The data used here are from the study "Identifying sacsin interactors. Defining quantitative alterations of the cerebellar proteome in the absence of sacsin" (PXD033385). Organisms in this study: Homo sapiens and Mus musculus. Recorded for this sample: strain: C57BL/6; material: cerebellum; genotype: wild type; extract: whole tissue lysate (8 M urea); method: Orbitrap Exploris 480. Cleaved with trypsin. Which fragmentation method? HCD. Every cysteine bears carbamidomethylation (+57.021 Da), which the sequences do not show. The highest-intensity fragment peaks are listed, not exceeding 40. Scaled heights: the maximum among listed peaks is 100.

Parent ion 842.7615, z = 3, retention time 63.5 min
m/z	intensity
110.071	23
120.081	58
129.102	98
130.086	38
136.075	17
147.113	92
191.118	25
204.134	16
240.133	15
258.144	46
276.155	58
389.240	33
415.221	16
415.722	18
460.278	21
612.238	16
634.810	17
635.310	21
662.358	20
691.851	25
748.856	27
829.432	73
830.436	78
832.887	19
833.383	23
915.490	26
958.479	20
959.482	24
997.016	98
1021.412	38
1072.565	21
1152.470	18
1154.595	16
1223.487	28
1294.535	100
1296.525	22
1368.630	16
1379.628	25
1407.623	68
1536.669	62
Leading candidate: AFTDVPSVQIYSSRELEETLNK
Match confidence: 0.60
Close rivals: none in contention
Labelled peaks: 120.08: imm. F | 129.10: y1-H2O | 130.09: y1-NH3 | 136.08: imm. Y | 147.11: y1 | 191.12: a2 | 415.22: y7-NH3(2+) | 829.43: y7-NH3 | 830.44: y7-NH3+i | 958.48: y8-NH3 | 959.48: y8-NH3+i | 997.02: y17(2+) | 1154.60: y20(2+)